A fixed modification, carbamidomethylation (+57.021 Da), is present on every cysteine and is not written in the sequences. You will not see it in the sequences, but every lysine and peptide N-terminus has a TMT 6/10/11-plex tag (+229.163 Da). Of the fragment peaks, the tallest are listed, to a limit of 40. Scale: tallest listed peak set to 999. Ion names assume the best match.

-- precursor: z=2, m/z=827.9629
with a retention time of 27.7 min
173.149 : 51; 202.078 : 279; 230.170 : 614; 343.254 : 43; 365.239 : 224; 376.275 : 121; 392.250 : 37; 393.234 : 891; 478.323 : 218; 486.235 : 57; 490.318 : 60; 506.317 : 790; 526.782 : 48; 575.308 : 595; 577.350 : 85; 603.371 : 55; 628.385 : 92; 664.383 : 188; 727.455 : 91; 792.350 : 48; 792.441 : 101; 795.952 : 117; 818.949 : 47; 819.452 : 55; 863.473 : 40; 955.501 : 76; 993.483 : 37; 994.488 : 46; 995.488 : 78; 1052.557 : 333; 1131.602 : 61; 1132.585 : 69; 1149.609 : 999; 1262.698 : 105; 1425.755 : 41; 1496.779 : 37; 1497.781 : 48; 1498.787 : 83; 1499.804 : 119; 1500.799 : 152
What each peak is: y1 +K = 376.275 | y2 +N = 490.318 | y3 +S = 577.350 | y4 +S = 664.383 | y5 +Q = 792.441 | y6 +Y = 955.501 | y7 +P = 1052.557 | y7 2+ = 526.782 | y8 +P = 1149.609 | y8 2+ = 575.308 | y9 +L = 1262.698 | b1 +Y = 393.234 | b2 +L = 506.317 | b3 +P = 603.371 | y8-H2O = 1131.602 | y8-NH3 = 1132.585 | a1 = 365.239 | a2 = 478.323 | p-NH3 2+ = 819.452 | int. PPYQ = 486.235 | intact tag = 230.170
Leading candidate: YLPPYQSSNK
Match probability: 99%
Mods: only the fixed ones
Calculated mass: 1653.9132 Da
Precursor mass error: -1.2 ppm
Bonds covered: 9 of 9
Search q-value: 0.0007
Observed mass: 1653.911 Da

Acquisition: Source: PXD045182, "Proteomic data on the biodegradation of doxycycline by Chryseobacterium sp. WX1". The sample was taken from Chryseobacterium sp. P567. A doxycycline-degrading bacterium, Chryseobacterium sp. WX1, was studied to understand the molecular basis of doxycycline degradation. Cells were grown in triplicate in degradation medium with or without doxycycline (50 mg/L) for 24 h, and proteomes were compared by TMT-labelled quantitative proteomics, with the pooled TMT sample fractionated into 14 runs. Recorded for this sample: strain: WX1; material: cells; time: 24 h; medium: doxycycline degradation medium. Protease used: trypsin. Spectra were recorded on Orbitrap Exploris 480 using HCD fragmentation.